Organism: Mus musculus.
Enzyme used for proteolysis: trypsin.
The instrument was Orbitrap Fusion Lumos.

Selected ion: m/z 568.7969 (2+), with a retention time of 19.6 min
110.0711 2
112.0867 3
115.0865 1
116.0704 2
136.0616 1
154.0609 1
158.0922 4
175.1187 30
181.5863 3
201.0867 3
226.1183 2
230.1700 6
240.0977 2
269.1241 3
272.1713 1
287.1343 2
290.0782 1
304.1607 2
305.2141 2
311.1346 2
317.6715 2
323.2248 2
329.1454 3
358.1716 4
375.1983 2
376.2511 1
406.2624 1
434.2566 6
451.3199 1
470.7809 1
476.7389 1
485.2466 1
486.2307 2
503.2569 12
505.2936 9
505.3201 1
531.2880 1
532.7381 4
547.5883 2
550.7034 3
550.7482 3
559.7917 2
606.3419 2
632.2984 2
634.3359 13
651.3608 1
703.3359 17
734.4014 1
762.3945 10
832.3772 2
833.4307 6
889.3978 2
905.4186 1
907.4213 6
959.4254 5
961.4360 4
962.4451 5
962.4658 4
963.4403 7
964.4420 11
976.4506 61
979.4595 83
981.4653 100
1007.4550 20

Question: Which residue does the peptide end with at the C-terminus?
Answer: Arginine (R).

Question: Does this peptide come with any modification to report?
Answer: Yes, this peptide carries a TMTpro tag on the N-terminus.

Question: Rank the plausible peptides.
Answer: [TMTpro]-EAEQAER
Chance of being right: 0.99

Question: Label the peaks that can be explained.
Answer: imm R-NH3 112.0867 | y1-NH3 158.0922 | y1 175.1187 | y2-NH3 287.1343 | y2 304.1607 | cleaved tag 305.2141 | internal AEQ-H2O 311.1346 | internal AEQ 329.1454 | y3-NH3 358.1716 | y3 375.1983 | a1 406.2624 | b1 434.2566 | y4-H2O 485.2466 | y4-NH3 486.2307 | y4 503.2569 | b2 505.2936 | prec-H2O^2 559.7917 | a3 606.3419 | y5 632.2984 | b3 634.3359 | y6 703.3359 | a4 734.4014 | b4 762.3945 | b5 833.4307 | b6 962.4658

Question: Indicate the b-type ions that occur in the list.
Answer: b1, b2, b3, b4, b5 and b6.

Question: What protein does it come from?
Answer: Apoptotic chromatin condensation inducer in the nucleus (Acin1, Q9JIX8), residues 1237 to 1243.